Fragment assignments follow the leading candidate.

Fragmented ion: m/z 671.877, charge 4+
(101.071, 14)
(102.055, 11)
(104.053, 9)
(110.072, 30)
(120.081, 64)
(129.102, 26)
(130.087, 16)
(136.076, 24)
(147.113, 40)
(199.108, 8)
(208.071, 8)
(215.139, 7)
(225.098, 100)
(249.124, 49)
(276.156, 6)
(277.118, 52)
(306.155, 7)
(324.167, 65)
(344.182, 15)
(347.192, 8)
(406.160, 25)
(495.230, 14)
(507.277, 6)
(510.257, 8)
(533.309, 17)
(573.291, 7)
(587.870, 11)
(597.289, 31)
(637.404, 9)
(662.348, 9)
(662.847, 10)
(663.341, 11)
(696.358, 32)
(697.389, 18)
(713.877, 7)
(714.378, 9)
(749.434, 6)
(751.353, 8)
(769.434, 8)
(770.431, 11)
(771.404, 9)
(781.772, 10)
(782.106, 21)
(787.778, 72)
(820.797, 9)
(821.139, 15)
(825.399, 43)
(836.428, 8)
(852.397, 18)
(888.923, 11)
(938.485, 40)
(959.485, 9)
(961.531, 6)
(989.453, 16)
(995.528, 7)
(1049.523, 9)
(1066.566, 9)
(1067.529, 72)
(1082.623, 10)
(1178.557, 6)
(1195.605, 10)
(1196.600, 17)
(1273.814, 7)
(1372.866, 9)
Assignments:
147.113 → y1
507.277 → y5
751.353 → y7
852.397 → y8
989.453 → y9
495.230 → y9++
961.531 → y18++
787.778 → y22+++
820.797 → y23+++
225.098 → b2
324.167 → b3
129.102 → y1-H2O
130.087 → y1-NH3
306.155 → b3-H2O
101.071 → Q immonium
102.055 → E immonium
110.072 → H immonium
Proposed sequence: SHVPTLQVLRPGLVVVHTEDGTTTK
Conf.: 90%
Mods: none | Elemental formula: C118H198N34O37 | Theoretical neutral mass: 2683.4657 Da | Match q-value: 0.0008 | Protein's organism: Mus musculus | Observed mass: 2683.479 Da

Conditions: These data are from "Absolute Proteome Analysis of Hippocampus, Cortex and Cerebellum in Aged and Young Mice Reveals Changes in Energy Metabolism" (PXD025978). The sample originates from Mus musculus. Sample details: strain: C57BL/10J; extract: SDS lysate, MED FASP LysC and trypsin digest. Cleavage enzyme: trypsin. The instrument was Q Exactive HF, and the fragmentation method was HCD.